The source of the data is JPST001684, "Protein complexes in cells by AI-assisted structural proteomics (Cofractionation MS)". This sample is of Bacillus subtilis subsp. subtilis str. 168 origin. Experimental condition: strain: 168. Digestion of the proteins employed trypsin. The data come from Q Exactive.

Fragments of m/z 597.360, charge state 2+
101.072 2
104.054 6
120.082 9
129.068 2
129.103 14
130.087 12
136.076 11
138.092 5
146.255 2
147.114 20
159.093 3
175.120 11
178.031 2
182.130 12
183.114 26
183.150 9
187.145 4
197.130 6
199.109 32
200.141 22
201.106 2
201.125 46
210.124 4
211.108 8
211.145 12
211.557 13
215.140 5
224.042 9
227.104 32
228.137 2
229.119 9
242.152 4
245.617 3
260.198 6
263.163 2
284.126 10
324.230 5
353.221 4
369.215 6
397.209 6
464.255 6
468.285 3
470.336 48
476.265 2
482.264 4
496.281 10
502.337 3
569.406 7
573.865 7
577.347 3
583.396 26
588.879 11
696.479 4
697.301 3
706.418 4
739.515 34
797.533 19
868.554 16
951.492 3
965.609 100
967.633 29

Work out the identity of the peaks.
129.10 (y1-H2O), 130.09 (y1-NH3), 147.11 (y1), 183.15 (int. PL-CO), 197.13 (int. VP), 199.11 (int. PE-CO), 201.13 (a2), 211.11 (b2-H2O), 211.15 (int. PL), 227.10 (int. PE), 229.12 (b2), 260.20 (y2), 284.13 (int. PEG), 324.23 (int. PLL), 397.21 (int. PEGL), 470.34 (y4), 496.28 (int. PEGLV), 569.41 (y5), 739.52 (y7), 868.55 (y8), 965.61 (y9)

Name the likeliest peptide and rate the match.
EVPEGLVPLLK
Probability correct: 99%

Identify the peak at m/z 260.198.
Ion: y2. m/z: 260.198. Corresponds to the last 2 residues (LK), charge 1+.

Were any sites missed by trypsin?
No site was missed.

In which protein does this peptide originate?
DNA polymerase/3'-5' exonuclease PolX (polX, P94544), residues 82 to 92.

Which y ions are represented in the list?
y1, y2, y4, y5, y7, y8 and y9.